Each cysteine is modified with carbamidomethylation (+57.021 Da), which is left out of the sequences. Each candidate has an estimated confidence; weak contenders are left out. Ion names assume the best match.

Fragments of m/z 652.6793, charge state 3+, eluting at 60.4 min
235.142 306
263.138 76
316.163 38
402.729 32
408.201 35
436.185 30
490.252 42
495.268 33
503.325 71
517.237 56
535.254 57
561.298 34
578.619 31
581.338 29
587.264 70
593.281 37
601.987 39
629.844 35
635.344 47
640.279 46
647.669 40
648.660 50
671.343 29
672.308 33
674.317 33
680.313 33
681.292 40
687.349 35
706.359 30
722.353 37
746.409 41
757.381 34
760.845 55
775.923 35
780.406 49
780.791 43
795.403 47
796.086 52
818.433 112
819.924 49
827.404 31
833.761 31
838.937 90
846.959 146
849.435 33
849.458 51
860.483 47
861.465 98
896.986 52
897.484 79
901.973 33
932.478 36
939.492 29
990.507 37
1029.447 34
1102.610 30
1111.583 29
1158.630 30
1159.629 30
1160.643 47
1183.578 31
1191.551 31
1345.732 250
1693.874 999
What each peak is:
ion	m/z
y4	503.33
y7^2 +SVN(+0.98)	402.73
y8 +G	861.47
y9^2 +Q	495.27
y10 +L	1102.61
y11 +G	1159.63
y12^2 +V	629.84
y13 +S	1345.73
y17	1693.87
y18^2 +V	896.99
b2 +YV	263.14
b6-18	593.28
b7-18	680.31
b17-18^2	838.94
a2	235.14
y18^2 M+1	897.48
Top candidate: YVGSGFSVGLQGSVN(+0.98)KIDK
Reliability: 70%
Lower-ranked matches: YVGSGFSVGLQ(+0.98)GSVNKIDK (10%); none of these (20%)

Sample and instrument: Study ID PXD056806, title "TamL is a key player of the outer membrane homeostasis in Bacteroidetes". Sample origin: Flavobacterium johnsoniae. The sample: medium: CYE medium. The proteins underwent trypsin digestion. Measurements were performed with timsTOF Pro as the instrument.